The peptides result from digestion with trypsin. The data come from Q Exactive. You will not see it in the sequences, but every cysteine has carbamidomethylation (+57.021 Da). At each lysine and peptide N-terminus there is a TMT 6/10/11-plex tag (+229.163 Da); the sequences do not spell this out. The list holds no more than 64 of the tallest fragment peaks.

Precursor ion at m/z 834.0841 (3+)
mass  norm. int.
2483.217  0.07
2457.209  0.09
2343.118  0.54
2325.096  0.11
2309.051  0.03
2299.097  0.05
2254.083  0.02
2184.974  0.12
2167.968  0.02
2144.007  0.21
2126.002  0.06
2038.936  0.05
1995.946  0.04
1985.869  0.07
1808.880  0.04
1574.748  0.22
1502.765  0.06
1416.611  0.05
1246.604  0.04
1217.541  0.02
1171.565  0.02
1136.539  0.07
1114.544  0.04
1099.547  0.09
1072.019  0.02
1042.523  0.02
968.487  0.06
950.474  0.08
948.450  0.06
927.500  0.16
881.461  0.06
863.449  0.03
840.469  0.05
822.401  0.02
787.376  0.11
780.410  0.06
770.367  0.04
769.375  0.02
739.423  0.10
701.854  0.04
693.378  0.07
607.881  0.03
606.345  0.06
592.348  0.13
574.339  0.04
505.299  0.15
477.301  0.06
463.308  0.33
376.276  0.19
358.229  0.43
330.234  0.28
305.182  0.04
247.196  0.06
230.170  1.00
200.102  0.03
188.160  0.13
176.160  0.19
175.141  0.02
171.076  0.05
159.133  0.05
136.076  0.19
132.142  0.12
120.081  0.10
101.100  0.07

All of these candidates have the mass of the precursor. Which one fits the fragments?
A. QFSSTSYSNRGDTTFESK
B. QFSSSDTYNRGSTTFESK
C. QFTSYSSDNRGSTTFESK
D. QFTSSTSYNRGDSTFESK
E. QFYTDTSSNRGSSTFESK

The answer is D. Ion types: b and y; matched: 10 for A, 9 for B, 11 for C, 18 for D and 11 for E.

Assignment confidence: very strong, 99%
Peak identities:
| m/z | ion |
|---|---|
| 376.276 | y1 |
| 463.308 | y2 |
| 592.348 | y3 |
| 739.423 | y4 |
| 840.469 | y5 |
| 927.500 | y6 |
| 1042.523 | y7 |
| 1099.547 | y8 |
| 1995.946 | y16 |
| 1072.019 | y17++ |
| 358.229 | b1 |
| 505.299 | b2 |
| 606.345 | b3 |
| 693.378 | b4 |
| 780.410 | b5 |
| 881.461 | b6 |
| 968.487 | b7 |
| 787.376 | b12++ |
| 574.339 | y3-H2O |
| 2126.002 | y17-NH3 |
| 863.449 | b6-H2O |
| 950.474 | b7-H2O |
| 330.234 | a1 |
| 477.301 | a2 |
| 120.081 | imm(F) |
| 136.076 | imm(Y) |
| 230.170 | cleaved tag |